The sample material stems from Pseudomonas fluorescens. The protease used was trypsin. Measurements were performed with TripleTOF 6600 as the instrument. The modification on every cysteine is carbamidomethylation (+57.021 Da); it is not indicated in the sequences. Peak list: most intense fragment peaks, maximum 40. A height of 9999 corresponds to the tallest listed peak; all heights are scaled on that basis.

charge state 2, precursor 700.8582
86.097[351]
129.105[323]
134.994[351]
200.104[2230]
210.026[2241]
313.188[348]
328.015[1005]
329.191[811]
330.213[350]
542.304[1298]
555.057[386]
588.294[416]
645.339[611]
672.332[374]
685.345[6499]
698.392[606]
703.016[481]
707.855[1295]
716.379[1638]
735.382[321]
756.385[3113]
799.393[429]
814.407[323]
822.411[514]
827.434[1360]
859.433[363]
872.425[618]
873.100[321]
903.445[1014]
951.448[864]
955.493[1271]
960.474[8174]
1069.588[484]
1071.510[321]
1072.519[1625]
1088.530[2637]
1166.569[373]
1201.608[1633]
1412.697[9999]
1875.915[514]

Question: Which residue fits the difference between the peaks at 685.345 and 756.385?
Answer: With a residue mass of 71.037, alanine (A) matches the gap of 71.040.

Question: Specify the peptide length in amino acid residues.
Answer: Peptide length = 13 residues.

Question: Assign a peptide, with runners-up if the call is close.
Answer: AQLQGFAPMQPGR
Confidence: 0.99
Could also be: none found

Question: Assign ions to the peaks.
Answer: 86.097 [Imm-L/I]; 200.104 [b2+]; 313.188 [b3+]; 329.191 [y3+]; 588.294 [y5+]; 645.339 [b6+]; 685.345 [y6+]; 716.379 [b7+]; 756.385 [y7+]; 903.445 [y8+]; 960.474 [y9+]; 1071.510 [y10-NH3+]; 1072.519 [b10+]; 1088.530 [y10+]; 1201.608 [y11+]

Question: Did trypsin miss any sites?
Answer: No missed sites.